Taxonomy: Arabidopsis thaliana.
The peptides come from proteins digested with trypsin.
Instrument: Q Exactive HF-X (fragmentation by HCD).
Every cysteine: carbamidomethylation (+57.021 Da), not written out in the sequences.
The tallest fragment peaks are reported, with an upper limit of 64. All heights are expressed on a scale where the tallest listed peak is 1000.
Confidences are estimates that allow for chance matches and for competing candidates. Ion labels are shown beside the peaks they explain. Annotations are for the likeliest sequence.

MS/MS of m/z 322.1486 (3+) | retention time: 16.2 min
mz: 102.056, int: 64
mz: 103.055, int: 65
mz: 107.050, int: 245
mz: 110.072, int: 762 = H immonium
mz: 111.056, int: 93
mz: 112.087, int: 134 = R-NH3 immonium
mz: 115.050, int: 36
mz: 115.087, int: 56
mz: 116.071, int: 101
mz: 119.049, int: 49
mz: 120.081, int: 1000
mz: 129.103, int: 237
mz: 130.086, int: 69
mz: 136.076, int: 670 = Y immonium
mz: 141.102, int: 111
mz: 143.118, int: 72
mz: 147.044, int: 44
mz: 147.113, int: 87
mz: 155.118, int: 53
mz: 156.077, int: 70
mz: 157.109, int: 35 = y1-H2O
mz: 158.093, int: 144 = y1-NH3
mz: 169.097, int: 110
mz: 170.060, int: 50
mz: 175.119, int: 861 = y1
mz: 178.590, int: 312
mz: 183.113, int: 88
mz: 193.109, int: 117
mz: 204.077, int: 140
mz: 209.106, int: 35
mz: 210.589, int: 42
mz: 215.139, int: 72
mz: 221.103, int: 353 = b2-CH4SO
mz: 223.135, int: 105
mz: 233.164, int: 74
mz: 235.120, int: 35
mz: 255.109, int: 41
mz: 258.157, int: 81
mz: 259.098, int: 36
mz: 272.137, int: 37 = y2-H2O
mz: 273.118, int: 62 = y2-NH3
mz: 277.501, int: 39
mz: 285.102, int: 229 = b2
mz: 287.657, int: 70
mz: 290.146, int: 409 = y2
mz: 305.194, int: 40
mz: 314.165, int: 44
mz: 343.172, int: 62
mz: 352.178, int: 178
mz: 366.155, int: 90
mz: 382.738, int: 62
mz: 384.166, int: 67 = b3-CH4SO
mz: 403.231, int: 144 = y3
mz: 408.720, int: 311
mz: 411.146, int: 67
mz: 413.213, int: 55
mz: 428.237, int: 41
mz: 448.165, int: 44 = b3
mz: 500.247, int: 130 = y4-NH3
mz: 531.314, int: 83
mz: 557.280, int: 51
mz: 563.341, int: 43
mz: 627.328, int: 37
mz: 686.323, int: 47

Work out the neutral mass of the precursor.
(m/z − 1.00728) × 3 = 963.424 Da.

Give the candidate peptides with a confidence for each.
HM[Oxidation]YNLDR 0.95

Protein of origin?
SLL1 protein (AXX17_At1g66160, A0A178WMI2), residues 54 to 60 (shared; other genes: 2).